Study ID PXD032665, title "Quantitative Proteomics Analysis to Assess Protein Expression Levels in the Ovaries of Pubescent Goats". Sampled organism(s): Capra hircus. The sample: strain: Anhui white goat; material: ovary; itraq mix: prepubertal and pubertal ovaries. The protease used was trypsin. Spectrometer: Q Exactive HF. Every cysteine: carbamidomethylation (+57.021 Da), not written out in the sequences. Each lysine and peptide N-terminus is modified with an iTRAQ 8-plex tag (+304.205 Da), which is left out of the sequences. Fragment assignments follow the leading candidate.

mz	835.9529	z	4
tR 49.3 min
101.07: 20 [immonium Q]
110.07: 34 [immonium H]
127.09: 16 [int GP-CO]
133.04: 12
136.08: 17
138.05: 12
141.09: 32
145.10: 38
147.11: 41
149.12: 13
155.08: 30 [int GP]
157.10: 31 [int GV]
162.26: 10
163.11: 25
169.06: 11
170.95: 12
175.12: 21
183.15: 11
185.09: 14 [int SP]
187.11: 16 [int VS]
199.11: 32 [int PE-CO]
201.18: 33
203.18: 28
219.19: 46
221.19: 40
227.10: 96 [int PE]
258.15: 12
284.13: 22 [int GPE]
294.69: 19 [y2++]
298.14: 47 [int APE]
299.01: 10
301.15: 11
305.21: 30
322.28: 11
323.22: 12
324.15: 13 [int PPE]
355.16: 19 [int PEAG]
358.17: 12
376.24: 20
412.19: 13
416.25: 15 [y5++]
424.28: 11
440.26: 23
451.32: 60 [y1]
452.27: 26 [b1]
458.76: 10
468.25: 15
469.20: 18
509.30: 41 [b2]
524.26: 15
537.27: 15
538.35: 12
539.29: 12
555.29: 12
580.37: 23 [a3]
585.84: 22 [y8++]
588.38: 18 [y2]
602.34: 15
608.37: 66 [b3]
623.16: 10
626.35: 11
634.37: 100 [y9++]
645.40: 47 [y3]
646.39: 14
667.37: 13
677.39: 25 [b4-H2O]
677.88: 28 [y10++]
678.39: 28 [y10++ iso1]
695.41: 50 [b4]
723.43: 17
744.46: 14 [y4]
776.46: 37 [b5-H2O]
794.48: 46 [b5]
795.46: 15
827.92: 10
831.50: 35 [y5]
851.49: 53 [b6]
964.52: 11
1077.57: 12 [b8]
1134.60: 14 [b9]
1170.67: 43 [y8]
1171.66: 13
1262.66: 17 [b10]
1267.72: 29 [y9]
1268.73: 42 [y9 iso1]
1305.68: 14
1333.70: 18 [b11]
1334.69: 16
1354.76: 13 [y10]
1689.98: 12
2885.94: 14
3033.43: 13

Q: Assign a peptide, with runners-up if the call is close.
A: {"FGVSVGPEGQAPEAGLSVSPPELSVGHK": "almost certain, 99%"}